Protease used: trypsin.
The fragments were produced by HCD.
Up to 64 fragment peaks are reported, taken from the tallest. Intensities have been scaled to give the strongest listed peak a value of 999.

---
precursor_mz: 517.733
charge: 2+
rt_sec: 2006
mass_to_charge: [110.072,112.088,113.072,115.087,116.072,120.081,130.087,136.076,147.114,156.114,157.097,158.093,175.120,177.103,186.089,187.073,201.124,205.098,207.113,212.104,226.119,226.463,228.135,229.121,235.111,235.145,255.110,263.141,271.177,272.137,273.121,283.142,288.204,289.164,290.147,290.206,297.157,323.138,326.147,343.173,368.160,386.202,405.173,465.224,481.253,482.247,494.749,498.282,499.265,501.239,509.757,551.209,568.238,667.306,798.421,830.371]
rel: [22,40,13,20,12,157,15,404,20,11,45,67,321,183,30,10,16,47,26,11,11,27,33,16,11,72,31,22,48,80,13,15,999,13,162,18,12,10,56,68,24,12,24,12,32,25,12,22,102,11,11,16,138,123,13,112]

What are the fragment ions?
175.120 y1; 290.147 y2; 405.173 y3; 568.238 y4; 667.306 y5; 830.371 y6; 205.098 b2; 368.160 b3; 158.093 y1-NH3; 272.137 y2-H2O; 273.121 y2-NH3; 551.209 y4-NH3; 177.103 a2; 235.145 internal-YV-CO; 263.141 internal-YV; 112.088 immonium R-NH3; 120.081 immonium F; 136.076 immonium Y

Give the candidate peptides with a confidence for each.
GFYVYDDR [confident]

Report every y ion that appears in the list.
y1, y2, y3, y4, y5 and y6.

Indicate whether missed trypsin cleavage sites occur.
Missed cleavages: none.